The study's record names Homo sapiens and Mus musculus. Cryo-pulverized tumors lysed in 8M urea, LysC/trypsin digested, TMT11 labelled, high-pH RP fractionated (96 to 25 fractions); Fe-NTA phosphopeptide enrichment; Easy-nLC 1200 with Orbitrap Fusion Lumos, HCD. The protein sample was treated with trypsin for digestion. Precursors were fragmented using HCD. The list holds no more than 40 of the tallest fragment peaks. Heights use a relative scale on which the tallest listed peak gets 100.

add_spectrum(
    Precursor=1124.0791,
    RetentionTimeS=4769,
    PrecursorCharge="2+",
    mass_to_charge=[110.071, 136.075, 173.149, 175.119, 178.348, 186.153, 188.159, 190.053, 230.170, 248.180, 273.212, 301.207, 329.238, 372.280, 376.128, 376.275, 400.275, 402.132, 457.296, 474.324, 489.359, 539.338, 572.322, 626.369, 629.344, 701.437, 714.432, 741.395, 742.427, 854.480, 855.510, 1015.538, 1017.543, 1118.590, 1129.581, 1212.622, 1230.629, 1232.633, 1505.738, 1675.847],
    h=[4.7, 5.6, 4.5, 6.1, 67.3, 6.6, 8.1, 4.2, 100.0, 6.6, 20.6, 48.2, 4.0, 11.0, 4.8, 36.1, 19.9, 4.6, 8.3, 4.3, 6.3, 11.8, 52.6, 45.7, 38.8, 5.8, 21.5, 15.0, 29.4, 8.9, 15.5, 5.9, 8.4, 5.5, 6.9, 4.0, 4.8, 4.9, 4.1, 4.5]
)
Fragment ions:
  376.275 y1
  539.338 y2
  626.369 y3
  741.395 y4
  854.480 y5
  1017.543 y6
  1118.590 y7
  1232.633 y8
  1505.738 y10
  1675.847 y12
  301.207 b1
  400.275 b2
  457.296 b3
  572.322 b4
  629.344 b5
  742.427 b6
  855.510 b7
  1015.538 b8
  1129.581 b9
  1230.629 b10
  1212.622 b10-18
  273.212 a1
  372.280 a2
  714.432 a6
  376.128 internal C(+57.02)NT
  136.075 immonium Y
  230.170 cleaved tag
Assignment: (+229.16)-AVGDGILC(+57.02)NTYIDSYK(+229.16) (confidence 90%)
Calculated mass: 2246.1659 Da; Share of listed intensity explained: 80%; Backbone bonds with an ion: 15 of 15; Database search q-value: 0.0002; Measured neutral mass: 2246.144 Da; Residues whose order the peaks leave open: none